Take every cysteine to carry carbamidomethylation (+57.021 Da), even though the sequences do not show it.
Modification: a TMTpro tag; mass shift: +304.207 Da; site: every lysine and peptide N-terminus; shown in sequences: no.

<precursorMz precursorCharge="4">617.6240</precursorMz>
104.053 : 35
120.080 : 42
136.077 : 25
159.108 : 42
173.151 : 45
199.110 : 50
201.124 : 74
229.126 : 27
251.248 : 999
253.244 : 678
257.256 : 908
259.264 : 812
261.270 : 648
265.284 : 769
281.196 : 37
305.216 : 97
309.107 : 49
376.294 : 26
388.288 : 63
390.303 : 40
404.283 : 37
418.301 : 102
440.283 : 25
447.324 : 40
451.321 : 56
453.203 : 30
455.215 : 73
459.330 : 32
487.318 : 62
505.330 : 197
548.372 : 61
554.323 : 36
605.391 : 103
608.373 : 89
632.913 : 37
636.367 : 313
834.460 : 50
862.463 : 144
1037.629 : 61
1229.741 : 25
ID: ISMPEIDLNLKGPK
Probability: 99%
Mods: only the fixed ones | Molecular formula: C93[13C]21H194N20[15N]6O30S | Theoretical neutral mass: 2466.4702 Da | Residues whose order the peaks leave open: P4-E5, I6-L8, N9-K11
Fragment assignments:
451.321 → y1 +K
548.372 → y2 +P
605.391 → y3 +G
632.913 → y6(2+) +NLK
418.301 → b1 +I
505.330 → b2 +S
636.367 → b3 +M
862.463 → b5 +PE
487.318 → b2-H2O
390.303 → a1
608.373 → a3
104.053 → Imm-M
305.216 → tag ion

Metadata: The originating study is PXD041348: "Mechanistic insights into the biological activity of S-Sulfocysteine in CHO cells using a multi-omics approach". Species of origin: Cricetulus griseus. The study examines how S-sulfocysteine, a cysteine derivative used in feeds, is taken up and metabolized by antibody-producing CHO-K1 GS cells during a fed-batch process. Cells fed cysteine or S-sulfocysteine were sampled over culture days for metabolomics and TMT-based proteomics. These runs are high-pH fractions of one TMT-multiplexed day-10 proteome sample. The sample: run type: fraction series; strain: CHO-K1 GS; material: cells; extract: tryptic peptides, high pH reversed-phase fraction; fraction: fraction 4. Proteins were cut into peptides with trypsin. The mass spectrometer was timsTOF Pro.